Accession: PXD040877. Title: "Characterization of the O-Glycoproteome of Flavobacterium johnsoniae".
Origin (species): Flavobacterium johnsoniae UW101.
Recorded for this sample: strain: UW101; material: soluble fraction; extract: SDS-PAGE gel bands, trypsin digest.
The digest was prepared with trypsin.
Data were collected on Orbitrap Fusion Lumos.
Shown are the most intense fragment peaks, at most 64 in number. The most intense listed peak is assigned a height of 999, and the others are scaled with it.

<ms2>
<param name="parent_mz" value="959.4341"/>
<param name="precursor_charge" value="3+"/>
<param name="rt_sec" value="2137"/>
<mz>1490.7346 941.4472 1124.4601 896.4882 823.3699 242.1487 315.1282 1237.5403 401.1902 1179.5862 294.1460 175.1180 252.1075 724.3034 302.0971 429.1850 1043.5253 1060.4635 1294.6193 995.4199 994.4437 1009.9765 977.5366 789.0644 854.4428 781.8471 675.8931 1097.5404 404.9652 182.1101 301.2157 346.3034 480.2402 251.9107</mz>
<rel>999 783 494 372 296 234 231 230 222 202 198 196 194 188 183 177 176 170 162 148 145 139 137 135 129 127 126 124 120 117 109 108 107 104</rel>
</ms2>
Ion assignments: 941.4472 [y16++] | 1124.4601 [b10+] | 823.3699 [b7+] | 315.1282 [internal QAD] | 1237.5403 [b11+] | 252.1075 [b2+] | 724.3034 [b6+] | 302.0971 [internal DGE] | 1043.5253 [y9-CH4SO+] | 1060.4635 [b10-CH4SO+] | 995.4199 [b9+] | 994.4437 [y8+]
Putative peptide: NHPEM(ox)VVDGEIQADFALNSEM(ox)LQEK
Chance of being right: 0.90
Competing matches: nothing close
PTMs: oxidation on M5 and oxidation on M21 | Molecular formula: C121H190N32O45S2 | Intensity explained: 43% | Bond coverage: 7 of 24 | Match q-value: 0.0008 | Observed mass: 2875.280 Da | Order not shown by the fragments: N1-H2, P3-V6, D8-G9, Q12-L17, N18-K25